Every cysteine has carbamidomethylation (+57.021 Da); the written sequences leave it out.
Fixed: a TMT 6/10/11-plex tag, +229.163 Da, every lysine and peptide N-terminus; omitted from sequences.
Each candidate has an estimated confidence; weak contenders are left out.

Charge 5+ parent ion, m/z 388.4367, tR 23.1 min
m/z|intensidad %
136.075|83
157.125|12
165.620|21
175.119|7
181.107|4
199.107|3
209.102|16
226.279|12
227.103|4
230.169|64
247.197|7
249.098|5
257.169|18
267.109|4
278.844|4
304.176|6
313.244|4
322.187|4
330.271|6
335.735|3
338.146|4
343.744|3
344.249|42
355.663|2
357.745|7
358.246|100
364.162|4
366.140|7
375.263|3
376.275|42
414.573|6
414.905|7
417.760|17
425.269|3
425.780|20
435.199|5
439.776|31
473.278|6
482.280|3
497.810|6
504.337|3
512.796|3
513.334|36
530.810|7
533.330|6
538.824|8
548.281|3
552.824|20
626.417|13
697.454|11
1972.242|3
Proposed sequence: QKYPEHAIHK (prob. 0.99)
Modified residues: only the fixed ones
Calculated mass: 1937.1456 Da
Mass error: +0.8 ppm
Intensity explained: 73%
Bonds covered: 8 of 9
Protein match: DNA replication licensing factor MCM5 (MCM5, P33992)
Position in protein: 701-710
Measured neutral mass: 1937.147 Da
Order taken from the database: Q1-K2
Identified fragments:
358.246	b2 2+
136.075	imm. Y
230.169	intact tag
376.275	y1
513.334	y2
439.776	b3 2+
552.824	b5 2+
257.169	y2 2+
417.760	y5 2+
209.102	internal-HA
626.417	y3
697.454	y4
530.810	y7 2+
414.905	b6 3+ M+1
473.278	y6-H2O 2+
414.573	b6 3+
435.199	internal-PEHA
249.098	internal-EH-H2O
322.187	internal-HAI
181.107	internal-HA-CO
267.109	internal-EH
338.146	internal-EHA
278.844	y5 3+
227.103	internal-PE
364.162	internal-PEH
199.107	internal-PE-CO
482.280	y6 2+
548.281	internal-PEHAI

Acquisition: The sample was prepared from Homo sapiens. The sample: strain: SaOS-2; material: osteosarcoma cells; tmt mix: MST4 overexpression and empty vector control, three replicates each. The proteins were cleaved with trypsin. How were the spectra acquired? On Orbitrap Fusion, using HCD.